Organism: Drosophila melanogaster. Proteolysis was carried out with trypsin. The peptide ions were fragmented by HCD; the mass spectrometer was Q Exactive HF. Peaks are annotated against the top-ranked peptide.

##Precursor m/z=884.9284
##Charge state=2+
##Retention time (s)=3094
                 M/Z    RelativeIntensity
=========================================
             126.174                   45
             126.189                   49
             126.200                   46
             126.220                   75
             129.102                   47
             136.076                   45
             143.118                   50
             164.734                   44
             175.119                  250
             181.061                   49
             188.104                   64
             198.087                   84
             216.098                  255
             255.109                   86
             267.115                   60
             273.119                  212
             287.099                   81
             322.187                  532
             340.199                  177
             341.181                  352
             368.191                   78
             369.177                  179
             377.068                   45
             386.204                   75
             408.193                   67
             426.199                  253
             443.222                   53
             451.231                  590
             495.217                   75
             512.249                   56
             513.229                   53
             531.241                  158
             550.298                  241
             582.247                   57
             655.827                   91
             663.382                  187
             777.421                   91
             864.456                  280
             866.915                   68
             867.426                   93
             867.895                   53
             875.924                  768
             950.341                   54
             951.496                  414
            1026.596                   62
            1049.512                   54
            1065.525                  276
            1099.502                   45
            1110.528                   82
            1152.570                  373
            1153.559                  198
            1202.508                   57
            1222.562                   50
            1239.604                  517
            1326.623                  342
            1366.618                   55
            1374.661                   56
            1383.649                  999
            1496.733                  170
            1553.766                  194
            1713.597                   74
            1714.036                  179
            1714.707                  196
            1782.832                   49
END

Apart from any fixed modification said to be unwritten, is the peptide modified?
No, there is none to report.

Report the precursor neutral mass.
(m/z − 1.00728) × 2 = 1767.842 Da.

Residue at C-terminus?
R (arginine).

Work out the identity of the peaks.
175.119 [y1], 322.187 [y2], 451.231 [y3], 550.298 [y4], 663.382 [y5], 777.421 [y6], 864.456 [y7], 951.496 [y8], 1065.525 [y9], 1152.570 [y10], 1239.604 [y11], 1326.623 [y12], 1383.649 [y13], 1496.733 [y14], 1553.766 [y15], 216.098 [b2], 273.119 [b3], 386.204 [b4], 443.222 [b5], 1222.562 [y11-NH3], 1366.618 [y13-NH3], 198.087 [b2-H2O], 255.109 [b3-H2O], 368.191 [b4-H2O], 369.177 [b4-NH3], 426.199 [b5-NH3], 512.249 [b6-H2O], 513.229 [b6-NH3], 1202.508 [b13-NH3], 188.104 [a2], 875.924 [parent-H2O²⁺]

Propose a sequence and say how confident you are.
QSGLGSSSNSSNLVEFR [high, 99%]

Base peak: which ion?
Ion y13 is the peak at m/z 1383.649: the last 13 residues (GSSSNSSNLVEFR), charge 1+.

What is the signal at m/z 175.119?
The signal at m/z 175.119 is annotated y1: the last residue (R), charge 1+.

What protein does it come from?
Proteasomal ubiquitin receptor ADRM1 homolog (Rpn13, Q7K2G1), residues 5 to 21.